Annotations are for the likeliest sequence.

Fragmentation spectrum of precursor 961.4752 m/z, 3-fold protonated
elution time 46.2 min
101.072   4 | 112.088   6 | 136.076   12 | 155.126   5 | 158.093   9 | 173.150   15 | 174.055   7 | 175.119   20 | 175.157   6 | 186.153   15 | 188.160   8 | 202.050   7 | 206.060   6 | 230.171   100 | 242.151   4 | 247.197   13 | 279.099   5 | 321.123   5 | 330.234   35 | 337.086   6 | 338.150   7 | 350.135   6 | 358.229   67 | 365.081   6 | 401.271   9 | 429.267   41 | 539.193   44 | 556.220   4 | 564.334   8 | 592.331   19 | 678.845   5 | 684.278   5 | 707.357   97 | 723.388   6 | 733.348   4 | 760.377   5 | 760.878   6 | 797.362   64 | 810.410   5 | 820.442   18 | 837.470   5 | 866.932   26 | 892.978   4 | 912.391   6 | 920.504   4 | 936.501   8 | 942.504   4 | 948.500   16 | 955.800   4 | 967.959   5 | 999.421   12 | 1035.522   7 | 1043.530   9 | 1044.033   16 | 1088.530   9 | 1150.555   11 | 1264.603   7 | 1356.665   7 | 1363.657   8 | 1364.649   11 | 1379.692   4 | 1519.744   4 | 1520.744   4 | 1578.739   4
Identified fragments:
101.072  imm(Q)
112.088  imm(R-NH3)
136.076  imm(Y)
158.093  y1-NH3
175.119  y1
230.171  intact tag
242.151  internal LQ
279.099  internal YD
330.234  a1
350.135  internal AYD
358.229  b1
401.271  a2
429.267  b2
564.334  a3
592.331  b3
707.357  b4
723.388  internal YK[TMT6plex]SD
820.442  b5
920.504  a6
948.500  b6
955.800  parent-NH3+++
967.959  y13++
1088.530  y15++
1150.555  b8
1264.603  b9
Peptide candidates:
#1 [TMT6plex]-QAYDLQSDNM[Oxidation]YK[TMT6plex]SDLQWM[Oxidation]R - fairly high
Calculated mass: 2881.3781 Da; Mass error: +8.9 ppm; Matched intensity: 57%; Protein: Nebulin (Neb, A0A571BF58); Protein's organism: Mus musculus; Measured neutral mass: 2881.404 Da; Order taken from the database: S7-D8, M10-M18

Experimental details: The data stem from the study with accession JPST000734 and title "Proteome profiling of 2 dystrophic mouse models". Sample from Mus musculus. Experimental condition: strain: C57BL/6 background; material: tibialis anterior muscle; health: mixed: healthy and Duchenne muscular dystrophy models; time: 16 weeks of age; multiplexed genotypes: wild type, mdx, mdx52 (3 mice each); fraction: IEF fraction 39. Proteolysis was carried out with trypsin. Spectra from Q Exactive, fragmentation method HCD.